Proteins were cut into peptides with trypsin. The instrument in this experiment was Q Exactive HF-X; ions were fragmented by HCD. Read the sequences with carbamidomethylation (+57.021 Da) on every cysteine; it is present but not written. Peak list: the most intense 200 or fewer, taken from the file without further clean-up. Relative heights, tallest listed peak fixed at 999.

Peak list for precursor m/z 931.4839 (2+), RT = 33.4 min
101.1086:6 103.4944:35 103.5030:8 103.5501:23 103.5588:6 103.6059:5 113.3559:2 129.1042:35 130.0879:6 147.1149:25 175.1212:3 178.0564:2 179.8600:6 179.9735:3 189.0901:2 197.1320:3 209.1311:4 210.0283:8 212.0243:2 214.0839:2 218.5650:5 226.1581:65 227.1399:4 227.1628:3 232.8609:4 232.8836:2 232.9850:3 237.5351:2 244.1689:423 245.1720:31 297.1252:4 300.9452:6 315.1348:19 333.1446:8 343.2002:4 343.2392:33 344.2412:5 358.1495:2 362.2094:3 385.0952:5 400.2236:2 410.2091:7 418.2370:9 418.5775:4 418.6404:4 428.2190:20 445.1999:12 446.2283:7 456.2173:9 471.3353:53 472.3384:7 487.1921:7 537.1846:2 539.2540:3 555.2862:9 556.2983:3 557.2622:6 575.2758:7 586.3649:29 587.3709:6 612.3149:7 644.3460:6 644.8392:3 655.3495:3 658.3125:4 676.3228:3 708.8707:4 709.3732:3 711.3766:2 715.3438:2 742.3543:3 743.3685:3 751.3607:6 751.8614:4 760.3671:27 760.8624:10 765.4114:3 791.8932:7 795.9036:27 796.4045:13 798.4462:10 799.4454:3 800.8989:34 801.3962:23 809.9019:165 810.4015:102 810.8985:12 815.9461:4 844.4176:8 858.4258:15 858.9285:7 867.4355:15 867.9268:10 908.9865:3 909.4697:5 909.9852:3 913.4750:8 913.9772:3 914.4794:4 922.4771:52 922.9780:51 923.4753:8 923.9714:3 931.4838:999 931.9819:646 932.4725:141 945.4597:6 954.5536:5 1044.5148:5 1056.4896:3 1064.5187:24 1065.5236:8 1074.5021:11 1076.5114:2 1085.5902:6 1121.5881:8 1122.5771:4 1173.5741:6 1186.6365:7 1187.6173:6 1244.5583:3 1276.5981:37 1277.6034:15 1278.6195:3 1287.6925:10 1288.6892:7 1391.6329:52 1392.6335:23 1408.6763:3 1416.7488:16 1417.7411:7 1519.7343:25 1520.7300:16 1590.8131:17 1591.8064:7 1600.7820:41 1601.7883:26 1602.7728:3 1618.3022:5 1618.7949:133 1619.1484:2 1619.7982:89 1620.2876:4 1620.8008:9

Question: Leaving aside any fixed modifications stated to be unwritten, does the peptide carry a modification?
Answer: No modifications to list.

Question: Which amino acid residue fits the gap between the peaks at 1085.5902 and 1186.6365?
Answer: The step is 101.0463; threonine (T) has residue mass 101.0477 and matches it.

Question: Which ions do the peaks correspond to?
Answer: 147.1149 is y1 +K, 244.1689 is y2 +P, 343.2392 is y3 +V, 471.3353 is y4 +K, 586.3649 is y5 +D, 798.4462 is y7 +PD, 954.5536 is y8 +R, 1085.5902 is y9 +M, 1186.6365 is y10 +T, 1287.6925 is y11 +T, 644.3460 is y11^2, 1416.7488 is y12 +E, 708.8707 is y12^2, 765.4114 is y13^2 +I, 815.9461 is y14^2 +T, 333.1446 is b4, 446.2283 is b5 +I, 575.2758 is b6 +E, 676.3228 is b7 +T, 1064.5187 is b10 +TMR, 1276.5981 is b12 +PD, 1391.6329 is b13 +D, 1519.7343 is b14 +K, 760.3671 is b14^2, 1618.7949 is b15 +V, 809.9019 is b15^2, 858.4258 is b16^2 +P, 129.1042 is y1-18, 130.0879 is y1-17, 226.1581 is y2-18, 227.1399 is y2-17, 214.0839 is b3-18, 315.1348 is b4-18, 428.2190 is b5-18, 557.2622 is b6-18, 658.3125 is b7-18, 751.3607 is b14-18^2, 1600.7820 is b15-18, 800.8989 is b15-18^2, 418.2370 is a5, 922.4771 is precursor-18^2, 931.4838 is precursor^2, 189.0901 is ST internal, 197.1320 is VP internal, 343.2002 is DKV internal, 456.2173 is PDDK internal, 555.2862 is PDDKV internal, 101.1086 is imm. K, 227.1628 is y2-18+i, 245.1720 is y2+i, 344.2412 is y3+i, 472.3384 is y4+i, 587.3709 is y5+i, 709.3732 is y12^2+i, 751.8614 is b14-18^2+i, 760.8624 is b14^2+i, 799.4454 is y7+i, 801.3962 is b15-18^2+i, 810.4015 is b15^2+i, 810.8985 is b15^2+2i, 858.9285 is b16^2+i, 922.9780 is precursor-18^2+i, 923.4753 is precursor-18^2+2i, 923.9714 is precursor-18^2+3i, 931.9819 is precursor^2+i, 1065.5236 is b10+i, 1277.6034 is b12+i, 1288.6892 is y11+i, 1392.6335 is b13+i, 1417.7411 is y12+i, 1520.7300 is b14+i, 1601.7883 is b15-18+i, 1619.7982 is b15+i, 1620.8008 is b15+2i

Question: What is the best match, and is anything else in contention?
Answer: SGSTIETTMRPDDKVPK - 99%